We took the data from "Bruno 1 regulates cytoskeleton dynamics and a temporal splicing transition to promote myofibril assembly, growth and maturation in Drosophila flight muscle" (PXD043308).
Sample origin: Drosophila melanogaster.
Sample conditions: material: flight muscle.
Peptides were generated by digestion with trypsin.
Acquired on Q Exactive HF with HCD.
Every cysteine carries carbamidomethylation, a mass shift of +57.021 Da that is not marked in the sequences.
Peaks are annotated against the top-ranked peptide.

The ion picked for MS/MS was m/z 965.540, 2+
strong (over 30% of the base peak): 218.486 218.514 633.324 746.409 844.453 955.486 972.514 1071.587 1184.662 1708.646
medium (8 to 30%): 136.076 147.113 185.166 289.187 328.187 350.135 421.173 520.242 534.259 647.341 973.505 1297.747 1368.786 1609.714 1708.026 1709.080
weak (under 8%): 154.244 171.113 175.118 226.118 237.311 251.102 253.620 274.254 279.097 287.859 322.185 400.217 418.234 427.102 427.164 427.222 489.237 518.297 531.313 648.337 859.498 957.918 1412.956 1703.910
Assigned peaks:
147.11: y1 +K
289.19: y3 +AA
418.23: y4 +E
531.31: y5 +L
844.45: y8 +GQQ
972.51: y9 +Q
1071.59: y10 +V
1184.66: y11 +L
1297.75: y12 +L
1368.79: y13 +A
328.19: b3 +VID
633.32: b6 +YAA
746.41: b7 +L
859.50: b8 +L
400.22: y4-18
955.49: y9-17
185.17: a2
251.10: int DY-28
279.10: int DY
350.14: int DYA
421.17: int DYAA
136.08: immonium Y
Possible identities:
#1 VIDYAALLVQGQQLEAAK [very high]
Modifications: none
Explained intensity: 58%
Bond coverage: 11 of 17
Stretches of unproven order: V1-D3, Y4-A5, G11-Q13